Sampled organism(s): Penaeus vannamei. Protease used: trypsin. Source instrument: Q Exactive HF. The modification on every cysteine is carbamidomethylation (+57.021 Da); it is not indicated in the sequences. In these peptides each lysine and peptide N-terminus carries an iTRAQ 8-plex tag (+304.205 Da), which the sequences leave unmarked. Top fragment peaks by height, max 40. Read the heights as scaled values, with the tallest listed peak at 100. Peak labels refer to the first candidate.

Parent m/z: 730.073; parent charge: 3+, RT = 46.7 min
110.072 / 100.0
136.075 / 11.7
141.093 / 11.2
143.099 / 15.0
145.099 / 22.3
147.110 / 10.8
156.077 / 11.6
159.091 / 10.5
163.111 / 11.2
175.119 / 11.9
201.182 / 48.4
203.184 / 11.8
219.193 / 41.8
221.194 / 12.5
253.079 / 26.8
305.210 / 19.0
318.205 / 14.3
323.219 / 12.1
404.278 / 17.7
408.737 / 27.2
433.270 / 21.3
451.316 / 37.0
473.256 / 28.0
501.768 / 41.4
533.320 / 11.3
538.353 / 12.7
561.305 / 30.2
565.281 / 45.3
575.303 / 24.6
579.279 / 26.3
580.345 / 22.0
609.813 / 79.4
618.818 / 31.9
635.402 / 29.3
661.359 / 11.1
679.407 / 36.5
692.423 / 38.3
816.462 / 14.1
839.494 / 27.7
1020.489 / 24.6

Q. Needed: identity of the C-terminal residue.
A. Lysine [K].

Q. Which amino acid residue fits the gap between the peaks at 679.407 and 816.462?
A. Measured gap 137.055 versus residue mass 137.059: a match to histidine (H).

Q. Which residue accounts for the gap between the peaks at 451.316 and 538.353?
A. The gap is 87.037, which matches serine (S), residue mass 87.032.

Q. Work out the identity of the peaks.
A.
ion	m/z
y1	451.316
y2	538.353
y3	635.402
y3++	318.205
y4	692.423
y5	839.494
b1	433.270
b3	679.407
b4	816.462
b4++	408.737
b5++	473.256
b6++	501.768
b7++	575.303
b8++	618.818
b8-H2O++	609.813
Imm-H	110.072
tag ion	305.210

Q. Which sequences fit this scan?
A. QFVHQ[+0.9840]GFSIFGPSK
Assignment confidence: almost certain, 99%

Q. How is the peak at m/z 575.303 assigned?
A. m/z 575.303 is b7++: the first 7 residues (QFVHQGF), charge 2+.